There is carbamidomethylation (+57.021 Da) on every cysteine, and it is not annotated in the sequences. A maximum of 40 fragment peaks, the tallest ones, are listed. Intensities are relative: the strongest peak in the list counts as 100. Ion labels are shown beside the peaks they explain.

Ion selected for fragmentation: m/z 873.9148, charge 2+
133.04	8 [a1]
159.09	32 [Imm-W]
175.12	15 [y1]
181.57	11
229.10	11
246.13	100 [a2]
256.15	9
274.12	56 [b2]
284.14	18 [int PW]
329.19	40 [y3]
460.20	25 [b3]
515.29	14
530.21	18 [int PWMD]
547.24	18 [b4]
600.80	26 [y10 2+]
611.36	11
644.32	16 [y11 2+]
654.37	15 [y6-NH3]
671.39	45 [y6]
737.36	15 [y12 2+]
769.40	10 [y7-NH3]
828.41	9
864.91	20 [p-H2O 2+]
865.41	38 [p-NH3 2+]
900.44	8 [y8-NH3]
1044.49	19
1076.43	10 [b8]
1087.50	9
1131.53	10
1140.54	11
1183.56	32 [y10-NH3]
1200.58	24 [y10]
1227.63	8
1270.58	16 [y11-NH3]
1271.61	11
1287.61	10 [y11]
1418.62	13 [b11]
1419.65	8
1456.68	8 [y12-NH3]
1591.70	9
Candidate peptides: {"CLWSPWMDVSRPGR": "fairly high, 90%"}
Mods: only the fixed ones
Formula: C77H115N23O20S2
Calculated mass: 1745.8130 Da
Error: +1.2 ppm
Explained intensity: 81%
Bond coverage: 6 of 13
Source protein: Mucin-5AC (MUC5AC, P98088)
Location: 1387-1400
Taxon: Homo sapiens

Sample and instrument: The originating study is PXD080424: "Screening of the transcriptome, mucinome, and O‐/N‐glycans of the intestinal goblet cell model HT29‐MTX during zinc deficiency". The sample was sourced from Homo sapiens. Digestion protease: trypsin. MS instrument: Orbitrap Eclipse | fragmentation: HCD.